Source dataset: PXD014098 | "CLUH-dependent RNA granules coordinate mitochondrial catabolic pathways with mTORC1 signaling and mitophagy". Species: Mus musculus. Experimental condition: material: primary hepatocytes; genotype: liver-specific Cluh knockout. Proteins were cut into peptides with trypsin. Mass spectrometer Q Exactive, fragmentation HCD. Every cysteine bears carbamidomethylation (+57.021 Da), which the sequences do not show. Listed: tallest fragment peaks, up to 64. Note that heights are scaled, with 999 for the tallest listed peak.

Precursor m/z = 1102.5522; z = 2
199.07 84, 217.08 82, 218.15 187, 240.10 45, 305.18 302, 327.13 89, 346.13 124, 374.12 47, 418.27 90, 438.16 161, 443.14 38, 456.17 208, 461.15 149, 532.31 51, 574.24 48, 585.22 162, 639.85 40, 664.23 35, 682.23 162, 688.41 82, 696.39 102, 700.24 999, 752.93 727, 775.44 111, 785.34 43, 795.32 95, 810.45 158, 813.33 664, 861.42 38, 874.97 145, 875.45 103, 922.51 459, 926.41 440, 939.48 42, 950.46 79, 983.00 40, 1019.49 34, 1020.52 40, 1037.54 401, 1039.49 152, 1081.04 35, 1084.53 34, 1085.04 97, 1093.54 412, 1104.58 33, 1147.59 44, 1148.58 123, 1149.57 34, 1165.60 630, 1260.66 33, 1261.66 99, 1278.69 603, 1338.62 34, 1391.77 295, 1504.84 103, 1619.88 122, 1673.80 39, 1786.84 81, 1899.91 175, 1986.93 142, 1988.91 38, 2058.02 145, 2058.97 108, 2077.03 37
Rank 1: [-17.0265]-QQSEEDLLLQDFSRNLSAK [90%]
Modified residues: cyclisation to pyroglutamate on the N-terminus
Calculated monoisotopic mass: 2203.0757 Da
Mass error: +6.4 ppm
Cleavages seen: 16 of 18
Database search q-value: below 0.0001
From protein: Translocon-associated protein subunit gamma (Ssr3, Q9DCF9)
Protein positions: 9-27
Neutral mass: 2203.090 Da
Order taken from the database: Q1-Q2, A18-K19
Explained peaks: int. SE-H2O = 199.07; int. SE = 217.08; y2 = 218.15; b2 = 240.10; y3 = 305.18; b3 = 327.13; int. SEE = 346.13; y4 = 418.27; b4-H2O = 438.16; b4 = 456.17; int. SEED = 461.15; y5 = 532.31; b5 = 585.22; y11²⁺ = 639.85; b6-H2O = 682.23; y6 = 688.41; y12²⁺ = 696.39; b6 = 700.24; y13²⁺ = 752.93; y7 = 775.44; a7 = 785.34; b7-H2O = 795.32; y14²⁺ = 810.45; b7 = 813.33; y15²⁺ = 874.97; y8 = 922.51; b8 = 926.41; y16²⁺ = 939.48; b16²⁺ = 950.46; y17²⁺ = 983.00; y9-NH3 = 1020.52; y9 = 1037.54; b9 = 1039.49; p-H2O²⁺ = 1093.54; y10-H2O = 1147.59; y10-NH3 = 1148.58; y10 = 1165.60; y11-H2O = 1260.66; y11-NH3 = 1261.66; y11 = 1278.69; y12 = 1391.77; y13 = 1504.84; y14 = 1619.88; b15 = 1786.84; b16 = 1899.91; b17 = 1986.93